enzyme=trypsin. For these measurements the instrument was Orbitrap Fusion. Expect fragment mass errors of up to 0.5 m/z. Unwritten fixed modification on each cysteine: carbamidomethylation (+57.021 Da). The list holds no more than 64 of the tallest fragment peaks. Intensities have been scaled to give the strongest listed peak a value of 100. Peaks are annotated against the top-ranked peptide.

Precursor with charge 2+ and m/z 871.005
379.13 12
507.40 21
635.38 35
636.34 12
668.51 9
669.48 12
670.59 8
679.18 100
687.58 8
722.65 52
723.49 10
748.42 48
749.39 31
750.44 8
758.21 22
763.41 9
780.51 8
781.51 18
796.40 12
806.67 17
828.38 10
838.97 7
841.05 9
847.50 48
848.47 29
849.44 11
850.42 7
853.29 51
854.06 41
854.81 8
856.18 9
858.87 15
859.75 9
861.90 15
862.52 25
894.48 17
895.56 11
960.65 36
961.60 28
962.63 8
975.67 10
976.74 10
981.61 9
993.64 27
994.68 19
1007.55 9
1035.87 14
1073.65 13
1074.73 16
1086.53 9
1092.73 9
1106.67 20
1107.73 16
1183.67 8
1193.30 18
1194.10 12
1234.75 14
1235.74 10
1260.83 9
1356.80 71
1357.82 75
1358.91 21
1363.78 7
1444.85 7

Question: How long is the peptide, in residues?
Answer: Peptide length = 16 residues.

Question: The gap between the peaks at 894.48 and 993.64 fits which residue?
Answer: The interval measures 99.16 and matches valine (V), residue mass 99.07.

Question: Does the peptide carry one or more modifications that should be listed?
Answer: Nope.

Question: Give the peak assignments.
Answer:
| m/z | ion |
|---|---|
| 379.13 | y_3 |
| 507.40 | y_4 |
| 635.38 | y_5 |
| 636.34 | y_5 M+1 |
| 668.51 | b_7 |
| 679.18 | y_12++ |
| 722.65 | y_13++ |
| 748.42 | y_6 |
| 758.21 | y_14++ |
| 763.41 | b_8-H2O |
| 781.51 | b_8 |
| 847.50 | y_7 |
| 848.47 | y_7 M+1 |
| 861.90 | prec-H2O++ |
| 894.48 | b_9 |
| 895.56 | b_9 M+1 |
| 960.65 | y_8 |
| 961.60 | y_8 M+1 |
| 975.67 | b_10-H2O |
| 993.64 | b_10 |
| 994.68 | b_10 M+1 |
| 1073.65 | y_9 |
| 1106.67 | b_11 |
| 1107.73 | b_11 M+1 |
| 1234.75 | b_12 |
| 1235.74 | b_12 M+1 |
| 1356.80 | y_12 |
| 1357.82 | y_12 M+1 |

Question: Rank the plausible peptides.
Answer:
* LLASPGEIIVLQQGFR: almost certain

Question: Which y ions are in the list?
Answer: y3, y4, y5, y6, y7, y8, y9, y12, y13 and y14.

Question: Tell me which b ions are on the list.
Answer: b7, b8, b9, b10, b11 and b12.

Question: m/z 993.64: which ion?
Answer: The signal at m/z 993.64 corresponds to b_10, namely the first 10 residues (LLASPGEIIV), charge 1+.

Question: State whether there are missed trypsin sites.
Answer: There are none.